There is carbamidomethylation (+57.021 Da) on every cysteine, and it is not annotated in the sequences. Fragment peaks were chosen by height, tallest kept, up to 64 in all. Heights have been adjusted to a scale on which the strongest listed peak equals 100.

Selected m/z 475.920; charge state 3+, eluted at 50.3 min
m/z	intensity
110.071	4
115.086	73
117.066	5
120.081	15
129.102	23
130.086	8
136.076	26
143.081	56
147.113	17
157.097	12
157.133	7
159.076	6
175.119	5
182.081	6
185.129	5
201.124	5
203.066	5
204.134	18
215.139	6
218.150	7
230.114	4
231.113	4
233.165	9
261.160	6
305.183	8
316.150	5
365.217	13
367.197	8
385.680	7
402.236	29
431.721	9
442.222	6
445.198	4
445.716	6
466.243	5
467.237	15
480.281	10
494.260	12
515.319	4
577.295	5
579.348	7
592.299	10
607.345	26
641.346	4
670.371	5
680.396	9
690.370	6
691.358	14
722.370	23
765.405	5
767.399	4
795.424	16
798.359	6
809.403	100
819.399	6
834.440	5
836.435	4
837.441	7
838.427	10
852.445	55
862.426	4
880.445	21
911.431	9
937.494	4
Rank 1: SGYGRNYLIPTGK, almost certain, 99%
Theoretical neutral mass: 1424.7412 Da; Share of listed intensity explained: 19%; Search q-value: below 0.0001; Order not fixed by the main ion series: S1-G2, Y3-Y7
Assigned peaks: a2 117.066 | y1-18 129.102 | y1-17 130.086 | imm Y 136.076 | y1 147.113 | y2 204.134 | y3 305.183 | y4 402.236 | y5 515.319 | y11^2 641.346 | b7 798.359 | b8 911.431
Probable co-eluting peptide: AASDLEFAK (2+, m/z 476.24): b2 143.081 | y2 218.150 | b3 230.114 | y3 365.217 | y4 494.260 | y5 607.345 | y6 722.370 | y7 809.403 | y8 880.445

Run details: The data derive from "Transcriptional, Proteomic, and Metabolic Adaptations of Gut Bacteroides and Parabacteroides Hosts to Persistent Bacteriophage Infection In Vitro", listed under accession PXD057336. Pellets and lyophilized supernatants were lysed in SDS/TEAB, reduced with DTT, alkylated with IAA and trypsin-digested on S-Trap columns. 1D nanoLC-MS/MS ran on a 75 cm C18 column with a 140 min gradient on an Orbitrap Exploris 480, top-15 DDA. Enzymatic digestion was performed using trypsin. Spectra were recorded on Orbitrap Exploris 480 using HCD fragmentation.